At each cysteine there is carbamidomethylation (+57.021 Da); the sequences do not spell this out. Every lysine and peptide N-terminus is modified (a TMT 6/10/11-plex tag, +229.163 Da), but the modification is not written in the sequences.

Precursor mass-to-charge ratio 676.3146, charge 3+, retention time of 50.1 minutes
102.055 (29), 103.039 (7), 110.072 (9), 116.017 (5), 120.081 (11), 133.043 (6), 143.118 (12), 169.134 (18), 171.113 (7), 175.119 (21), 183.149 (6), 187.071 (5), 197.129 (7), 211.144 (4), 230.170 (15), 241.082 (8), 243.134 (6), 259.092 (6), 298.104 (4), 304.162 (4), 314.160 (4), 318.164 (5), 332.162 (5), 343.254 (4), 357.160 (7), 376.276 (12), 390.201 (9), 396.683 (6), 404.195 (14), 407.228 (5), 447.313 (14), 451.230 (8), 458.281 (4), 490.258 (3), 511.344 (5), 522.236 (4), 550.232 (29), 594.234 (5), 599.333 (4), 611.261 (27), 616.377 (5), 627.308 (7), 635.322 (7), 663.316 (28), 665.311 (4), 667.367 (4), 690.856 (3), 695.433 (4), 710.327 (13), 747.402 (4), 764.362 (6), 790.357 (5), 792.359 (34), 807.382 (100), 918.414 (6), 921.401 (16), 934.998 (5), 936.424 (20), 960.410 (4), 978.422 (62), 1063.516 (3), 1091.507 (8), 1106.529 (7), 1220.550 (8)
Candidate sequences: {"CCLEEGLEPVCFER": "confident"}
Mods: only the fixed ones
Molecular formula: C82[13C]4H136N21[15N]O28S3
Calculated monoisotopic mass: 2025.9161 Da
Cleavages seen: 13 of 13
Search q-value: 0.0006
Taxon: Mus musculus
Residues the ladder does not order: none
Peak annotations:
* 102.055 = immonium E
* 120.081 = immonium F
* 133.043 = immonium C(cam)
* 143.118 = GL-CO internal
* 169.134 = PV-CO internal
* 171.113 = GL internal
* 175.119 = y1+
* 187.071 = EG internal
* 197.129 = PV internal
* 230.170 = whole tag
* 241.082 = EE-H2O internal
* 243.134 = LE internal
* 259.092 = EE internal
* 304.162 = y2+
* 357.160 = PVC internal
* 390.201 = b1+
* 404.195 = y6++
* 451.230 = y3+
* 522.236 = a2+
* 550.232 = b2+
* 594.234 = y4-NH3+
* 611.261 = y4+
* 635.322 = a3+
* 663.316 = b3+
* 710.327 = y5+
* 764.362 = a4+
* 790.357 = y6-NH3+
* 792.359 = b4+
* 807.382 = y6+
* 918.414 = y7-H2O+
* 921.401 = b5+
* 936.424 = y7+
* 960.410 = b6-H2O+
* 978.422 = b6+
* 1063.516 = a7+
* 1091.507 = b7+
* 1106.529 = y9+
* 1220.550 = b8+

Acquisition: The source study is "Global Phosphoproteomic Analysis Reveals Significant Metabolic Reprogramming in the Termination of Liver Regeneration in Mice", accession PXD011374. organism=Mus musculus. Experimental condition: material: liver; extract: phosphopeptides (IMAC enrichment). Digestion of the proteins employed trypsin. Fragmentation by HCD; spectra measured on Q Exactive Plus.